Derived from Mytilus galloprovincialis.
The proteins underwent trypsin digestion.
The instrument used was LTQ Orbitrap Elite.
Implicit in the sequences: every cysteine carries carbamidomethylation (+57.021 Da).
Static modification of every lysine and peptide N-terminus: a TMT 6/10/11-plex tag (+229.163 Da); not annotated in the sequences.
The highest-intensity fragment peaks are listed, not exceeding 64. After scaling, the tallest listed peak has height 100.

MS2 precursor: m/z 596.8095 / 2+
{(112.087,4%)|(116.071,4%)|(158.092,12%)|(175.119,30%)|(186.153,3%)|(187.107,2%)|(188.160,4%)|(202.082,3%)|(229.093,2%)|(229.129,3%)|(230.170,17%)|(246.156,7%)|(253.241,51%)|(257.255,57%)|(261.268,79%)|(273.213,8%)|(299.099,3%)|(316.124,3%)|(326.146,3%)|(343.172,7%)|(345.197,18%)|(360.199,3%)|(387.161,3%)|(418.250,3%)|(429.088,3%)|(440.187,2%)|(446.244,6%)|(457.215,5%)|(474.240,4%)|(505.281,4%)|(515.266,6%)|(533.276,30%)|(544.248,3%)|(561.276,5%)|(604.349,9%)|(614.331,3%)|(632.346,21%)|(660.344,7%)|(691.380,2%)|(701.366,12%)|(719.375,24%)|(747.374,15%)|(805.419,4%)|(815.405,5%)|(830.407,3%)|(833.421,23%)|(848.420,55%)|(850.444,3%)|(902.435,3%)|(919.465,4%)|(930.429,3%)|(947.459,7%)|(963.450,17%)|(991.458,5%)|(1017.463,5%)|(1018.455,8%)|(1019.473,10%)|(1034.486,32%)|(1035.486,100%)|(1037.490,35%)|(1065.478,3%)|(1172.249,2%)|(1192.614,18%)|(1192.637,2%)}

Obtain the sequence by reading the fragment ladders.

Since the precursor at m/z 596.8095 has charge 2+, its neutral mass is 1191.604 Da.

y-ion series, C-terminus onward, starting at 19.018 (water plus a proton):
y1 175.119: +156.101 = R
y2 246.156: +71.037 = A
y3 360.199: +114.043 = N
y4 474.240: +114.041 = N
y5 561.276: +87.036 = S
y6 660.344: +99.068 = V
y7 747.374: +87.030 = S
y8 848.420: +101.046 = T
Last y ion to MH+: 344.19 = D with the terminal +229.16

b series, read from the N-terminus, starting from a proton (1.007):
b1 345.197: +344.190 = D with the terminal +229.16
b2 446.244: +101.047 = T
b3 533.276: +87.032 = S
b4 632.346: +99.070 = V
b5 719.375: +87.029 = S
b6 833.421: +114.046 = N
b7 947.459: +114.038 = N
Subtract the last b ion from the whole peptide (MH+, less water): 227.14 = maybe A + R, or L/I + N, or Q + V; order not shown

For the matched peptide, DTSVSNNAR, the calculated mass is 1191.605 Da.

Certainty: very strong
Marked peaks: y8 848.420, b3 533.276, y1 175.119, b5 719.375, b6 833.421, b4 632.346, b1 345.197, prec 1192.614, cleaved tag 230.170, y7 747.374, y1-17 158.092, b5-18 701.366, a4 604.349, y6 660.344, b7 947.459, y3-17 343.172, y2 246.156, b3-18 515.266, b2 446.244, b6-18 815.405, y5 561.276, y4-17 457.215, immonium R-17 112.087, y4 474.240, a7 919.465, a3 505.281, a2 418.250, b7-17 930.429, y2-17 229.129, b4-18 614.331, int(SNN) 316.124, int(SNNA) 387.161, y5-17 544.248, y8-18 830.407, y3 360.199, a5 691.380